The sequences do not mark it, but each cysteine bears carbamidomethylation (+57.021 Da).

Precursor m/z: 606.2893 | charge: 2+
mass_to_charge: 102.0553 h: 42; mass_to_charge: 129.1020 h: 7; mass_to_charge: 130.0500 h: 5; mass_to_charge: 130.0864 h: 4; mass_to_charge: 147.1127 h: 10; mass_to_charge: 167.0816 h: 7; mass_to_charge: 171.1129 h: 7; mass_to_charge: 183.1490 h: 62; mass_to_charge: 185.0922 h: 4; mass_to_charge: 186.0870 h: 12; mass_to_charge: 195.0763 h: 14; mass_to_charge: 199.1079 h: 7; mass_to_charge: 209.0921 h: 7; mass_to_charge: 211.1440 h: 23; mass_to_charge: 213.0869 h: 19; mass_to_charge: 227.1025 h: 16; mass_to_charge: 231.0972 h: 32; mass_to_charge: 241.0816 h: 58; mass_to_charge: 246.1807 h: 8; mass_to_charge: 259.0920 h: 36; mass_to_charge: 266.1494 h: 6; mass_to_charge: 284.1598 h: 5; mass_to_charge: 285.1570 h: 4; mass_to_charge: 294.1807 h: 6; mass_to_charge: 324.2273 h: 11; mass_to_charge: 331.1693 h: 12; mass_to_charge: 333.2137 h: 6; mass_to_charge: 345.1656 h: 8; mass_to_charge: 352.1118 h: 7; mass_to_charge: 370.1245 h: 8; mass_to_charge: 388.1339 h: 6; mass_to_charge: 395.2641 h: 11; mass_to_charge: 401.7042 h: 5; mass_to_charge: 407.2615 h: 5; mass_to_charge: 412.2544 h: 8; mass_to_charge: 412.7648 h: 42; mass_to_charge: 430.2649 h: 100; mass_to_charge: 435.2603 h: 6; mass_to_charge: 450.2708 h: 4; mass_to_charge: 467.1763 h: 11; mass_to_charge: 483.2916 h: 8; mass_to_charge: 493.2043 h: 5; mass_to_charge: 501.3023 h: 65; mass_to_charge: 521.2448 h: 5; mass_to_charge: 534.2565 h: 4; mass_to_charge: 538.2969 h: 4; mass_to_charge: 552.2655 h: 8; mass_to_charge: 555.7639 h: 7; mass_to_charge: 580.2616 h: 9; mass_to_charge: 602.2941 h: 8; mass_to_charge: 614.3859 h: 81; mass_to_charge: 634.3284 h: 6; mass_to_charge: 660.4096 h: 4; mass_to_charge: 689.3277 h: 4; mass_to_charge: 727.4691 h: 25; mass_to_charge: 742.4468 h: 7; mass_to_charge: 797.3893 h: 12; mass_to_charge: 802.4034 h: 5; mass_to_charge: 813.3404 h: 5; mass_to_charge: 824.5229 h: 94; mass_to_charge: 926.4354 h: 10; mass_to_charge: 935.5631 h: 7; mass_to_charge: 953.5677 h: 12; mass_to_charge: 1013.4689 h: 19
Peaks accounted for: 521.24 y3 +QW[+31.9898]R, 634.33 y4 +I, 797.39 y5 +Y, 926.44 y6 +E, 1013.47 y7 +S, 555.76 y8 2+ +P, 199.11 b2 +TP, 171.11 a2, 102.06 imm. E
Matches:
1) TPSEYIQW[+31.9898]R	low, 40%
Observed mass: 1210.564 Da

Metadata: The protein sample was treated with trypsin for digestion. The spectra were recorded with HCD fragmentation.